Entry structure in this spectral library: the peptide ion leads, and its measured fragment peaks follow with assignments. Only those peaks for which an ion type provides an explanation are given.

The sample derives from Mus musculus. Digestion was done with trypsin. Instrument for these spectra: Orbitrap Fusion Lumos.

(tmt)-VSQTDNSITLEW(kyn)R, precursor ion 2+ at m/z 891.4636
158.092 122 y1-NH3+
175.118 321 y1+
230.170 999 cleaved tag
301.243 353 a1+
329.238 349 b1+
348.166 284 y2-NH3+
365.192 210 y2+
416.270 116 b2+
760.402 214 b5+
961.476 235 b7+
1022.524 275 y8+
1074.556 172 b8+
1453.696 116 y12+
Certainty: probable, 90%

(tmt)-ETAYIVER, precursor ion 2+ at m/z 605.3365
136.075 132 Y immonium
158.092 97 y1-NH3+
175.118 608 y1+
201.123 51 internal-VE-CO
229.118 75 internal-VE
230.170 693 cleaved tag
277.154 48 internal-YI
287.135 108 y2-NH3+
304.161 56 y2+
331.217 112 a1+
336.155 80 internal-TAY
359.212 207 b1+
386.203 123 y3-NH3+
460.260 134 b2+
503.302 72 a3+
531.297 423 b3+
666.366 157 a4+
679.377 65 y5+
694.360 999 b4+
750.413 92 y6+
779.449 65 a5+
807.444 655 b5+
851.462 271 y7+
906.513 212 b6+
1035.555 92 b7+
Certainty: confident, 99%

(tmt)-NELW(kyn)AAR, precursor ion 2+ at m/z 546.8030
112.087 98 R-NH3 immonium
158.092 285 y1-NH3+
175.118 931 y1+
229.129 168 y2-NH3+
230.170 999 cleaved tag
316.217 98 a1+
317.192 117 y3+
344.213 313 b1+
445.260 200 a2+
473.256 907 b2+
490.240 345 y4-NH3+
507.268 148 y4+
558.345 77 a3+
586.339 504 b3+
620.351 272 y5+
749.395 201 y6+
776.413 664 b4+
819.457 112 a5+
847.451 484 b5+
Certainty: probable, 90%